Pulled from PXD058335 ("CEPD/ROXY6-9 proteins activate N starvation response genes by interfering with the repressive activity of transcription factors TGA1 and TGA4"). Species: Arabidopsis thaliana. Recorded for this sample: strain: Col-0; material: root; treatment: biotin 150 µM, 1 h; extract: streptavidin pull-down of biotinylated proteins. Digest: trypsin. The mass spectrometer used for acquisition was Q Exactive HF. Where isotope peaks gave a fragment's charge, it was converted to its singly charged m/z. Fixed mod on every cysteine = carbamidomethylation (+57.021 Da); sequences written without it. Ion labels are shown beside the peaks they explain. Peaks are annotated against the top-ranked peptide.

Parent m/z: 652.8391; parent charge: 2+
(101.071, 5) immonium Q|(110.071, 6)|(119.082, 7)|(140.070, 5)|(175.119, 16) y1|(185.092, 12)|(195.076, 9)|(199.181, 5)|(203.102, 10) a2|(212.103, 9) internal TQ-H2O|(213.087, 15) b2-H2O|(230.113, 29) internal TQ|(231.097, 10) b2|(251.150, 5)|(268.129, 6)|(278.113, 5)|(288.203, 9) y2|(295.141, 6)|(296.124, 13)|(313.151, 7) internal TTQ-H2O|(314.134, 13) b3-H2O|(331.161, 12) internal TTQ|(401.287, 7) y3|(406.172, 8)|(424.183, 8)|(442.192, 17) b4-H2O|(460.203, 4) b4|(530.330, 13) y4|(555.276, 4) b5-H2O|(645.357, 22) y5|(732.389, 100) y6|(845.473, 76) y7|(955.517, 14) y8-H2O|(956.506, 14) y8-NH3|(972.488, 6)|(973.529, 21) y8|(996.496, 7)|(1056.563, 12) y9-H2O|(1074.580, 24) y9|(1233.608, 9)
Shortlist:
1. ETTQLSDEILR: almost certain
Mods: none
Intensity explained: 80%
Bond coverage: 9 of 10
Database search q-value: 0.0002
Measured neutral mass: 1303.664 Da
Order not fixed by the main ion series: E1-T2